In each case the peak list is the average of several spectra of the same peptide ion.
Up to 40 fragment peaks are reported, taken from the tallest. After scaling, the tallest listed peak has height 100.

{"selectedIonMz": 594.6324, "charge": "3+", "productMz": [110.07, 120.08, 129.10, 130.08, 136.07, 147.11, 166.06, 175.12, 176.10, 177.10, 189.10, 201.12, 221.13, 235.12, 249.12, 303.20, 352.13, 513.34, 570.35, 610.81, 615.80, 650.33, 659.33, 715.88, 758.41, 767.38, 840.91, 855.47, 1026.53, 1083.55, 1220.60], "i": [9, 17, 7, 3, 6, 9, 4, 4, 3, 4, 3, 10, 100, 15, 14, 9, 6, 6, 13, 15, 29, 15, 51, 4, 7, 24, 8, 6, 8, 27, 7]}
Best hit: TFCIPHGGGGPGMGPIGVK (99%)
Modified residues: none | Formula: C79H124N22O21S2 | Calculated mass: 1780.8753 Da | Explained intensity: 82% | Protein: Glycine dehydrogenase (decarboxylating) (gcvP, P33195) | Protein positions: 709-727 | Stretches of unproven order: G12-M13, P15-I16, G17-V18
Ions assigned:
mz,ion
110.07,immonium H
120.08,immonium F
129.10,y1-H2O
130.08,y1-NH3
147.11,y1
221.13,a2
235.12,int PH
249.12,b2
303.20,y3
352.13,b3
513.34,y5
570.35,y6
610.81,y14^2
659.33,y15^2
715.88,y16^2
758.41,y8
767.38,y17^2
840.91,y18^2
855.47,y9
1026.53,y12
1083.55,y13
1220.60,y14

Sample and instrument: Biological source: Escherichia coli. The fragments were produced by HCD.